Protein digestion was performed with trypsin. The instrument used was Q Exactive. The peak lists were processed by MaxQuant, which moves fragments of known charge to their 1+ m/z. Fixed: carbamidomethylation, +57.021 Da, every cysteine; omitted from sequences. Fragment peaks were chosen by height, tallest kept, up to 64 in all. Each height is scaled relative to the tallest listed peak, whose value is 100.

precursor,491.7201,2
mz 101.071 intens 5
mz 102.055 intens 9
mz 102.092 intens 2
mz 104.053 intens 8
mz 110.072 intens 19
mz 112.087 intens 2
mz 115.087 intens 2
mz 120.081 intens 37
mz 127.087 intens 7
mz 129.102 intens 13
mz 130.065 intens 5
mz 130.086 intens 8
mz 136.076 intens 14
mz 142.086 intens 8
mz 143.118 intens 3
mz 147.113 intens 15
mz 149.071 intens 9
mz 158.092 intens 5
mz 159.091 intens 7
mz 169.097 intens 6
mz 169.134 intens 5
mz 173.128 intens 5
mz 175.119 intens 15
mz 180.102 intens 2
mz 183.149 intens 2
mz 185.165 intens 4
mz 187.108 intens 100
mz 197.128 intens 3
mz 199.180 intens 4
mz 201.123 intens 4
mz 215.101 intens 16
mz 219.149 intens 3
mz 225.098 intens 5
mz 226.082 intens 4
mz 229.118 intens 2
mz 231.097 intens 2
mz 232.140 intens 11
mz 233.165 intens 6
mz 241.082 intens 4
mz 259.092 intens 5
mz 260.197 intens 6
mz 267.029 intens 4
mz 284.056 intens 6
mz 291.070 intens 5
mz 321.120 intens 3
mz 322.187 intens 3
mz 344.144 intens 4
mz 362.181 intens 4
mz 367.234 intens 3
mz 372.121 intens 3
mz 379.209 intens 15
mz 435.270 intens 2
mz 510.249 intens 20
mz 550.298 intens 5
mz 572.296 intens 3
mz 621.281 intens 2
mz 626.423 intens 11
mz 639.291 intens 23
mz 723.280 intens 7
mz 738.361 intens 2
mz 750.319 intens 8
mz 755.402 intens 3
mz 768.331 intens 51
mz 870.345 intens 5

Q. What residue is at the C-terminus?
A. Arginine (R).

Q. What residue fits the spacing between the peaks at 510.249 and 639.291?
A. The interval measures 129.042 and matches glutamate (E), residue mass 129.043.

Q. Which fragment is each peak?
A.
175.119: y1
232.140: y2
379.209: y3
510.249: y4
639.291: y5
768.331: y6
215.101: b2
344.144: b3
158.092: y1-NH3
362.181: y3-NH3
621.281: y5-H2O
750.319: y6-H2O
187.108: a2
201.123: int. VE-CO
229.118: int. VE
231.097: int. EE-CO
241.082: int. EE-H2O
259.092: int. EE
102.055: immonium E
104.053: immonium M
112.087: immonium R-NH3
120.081: immonium F

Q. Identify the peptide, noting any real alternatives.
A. {"DVEEMFGR": "very strong, 99%"}

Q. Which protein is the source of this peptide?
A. ELAV-like protein 1a isoform X1 (elavl1a, A0AC58GEJ1), residues 135 to 142.

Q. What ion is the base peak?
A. The ion a2 accounts for m/z 187.108: the first 2 residues (DV), charge 1+, minus CO.

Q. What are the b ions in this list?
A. b2 and b3.